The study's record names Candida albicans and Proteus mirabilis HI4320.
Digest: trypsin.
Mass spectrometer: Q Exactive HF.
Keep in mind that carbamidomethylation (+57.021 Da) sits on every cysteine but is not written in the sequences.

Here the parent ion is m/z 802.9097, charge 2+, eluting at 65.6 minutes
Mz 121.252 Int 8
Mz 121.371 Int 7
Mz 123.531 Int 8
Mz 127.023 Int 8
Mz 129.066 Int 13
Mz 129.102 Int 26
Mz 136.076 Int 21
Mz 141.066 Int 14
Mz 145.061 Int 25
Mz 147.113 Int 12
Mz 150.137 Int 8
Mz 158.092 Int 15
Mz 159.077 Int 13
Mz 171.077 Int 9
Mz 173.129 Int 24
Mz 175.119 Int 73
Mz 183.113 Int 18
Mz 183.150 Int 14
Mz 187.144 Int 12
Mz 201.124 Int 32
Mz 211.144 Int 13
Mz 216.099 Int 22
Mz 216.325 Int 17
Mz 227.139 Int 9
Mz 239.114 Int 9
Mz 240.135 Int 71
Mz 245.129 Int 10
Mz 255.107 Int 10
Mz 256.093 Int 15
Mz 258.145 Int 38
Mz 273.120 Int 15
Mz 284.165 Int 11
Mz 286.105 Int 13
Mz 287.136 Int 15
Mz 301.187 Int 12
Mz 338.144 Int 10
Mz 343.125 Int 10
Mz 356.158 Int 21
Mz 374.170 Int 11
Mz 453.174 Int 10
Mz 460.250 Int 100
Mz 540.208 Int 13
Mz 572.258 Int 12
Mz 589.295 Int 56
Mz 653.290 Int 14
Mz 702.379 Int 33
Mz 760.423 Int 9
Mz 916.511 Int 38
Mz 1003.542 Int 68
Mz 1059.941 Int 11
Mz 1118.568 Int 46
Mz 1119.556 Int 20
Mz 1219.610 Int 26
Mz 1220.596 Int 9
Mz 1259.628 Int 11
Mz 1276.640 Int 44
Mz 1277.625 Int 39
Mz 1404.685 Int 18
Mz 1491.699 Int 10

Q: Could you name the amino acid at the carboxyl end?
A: R, arginine.

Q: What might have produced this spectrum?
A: ISGAGTDSITIEGVER
Match confidence: 99%

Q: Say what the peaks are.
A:
GA internal: 129.066
GT-H2O internal: 141.066
SG internal: 145.061
y1-NH3: 158.092
GT internal: 159.077
a2: 173.129
y1: 175.119
b2-H2O: 183.113
b2: 201.124
SGA internal: 216.099
b3-H2O: 240.135
b3: 258.145
SGAG internal: 273.120
y2-NH3: 287.136
y4: 460.250
y5: 589.295
y6: 702.379
y8: 916.511
y9: 1003.542
y10: 1118.568
y11: 1219.610
y12-NH3: 1259.628
y12: 1276.640
y14: 1404.685

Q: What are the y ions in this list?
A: y1, y4, y5, y6, y8, y9, y10, y11, y12 and y14.

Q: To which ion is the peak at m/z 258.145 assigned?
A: m/z 258.145 is due to b3, that is, the first 3 residues (ISG), charge 1+.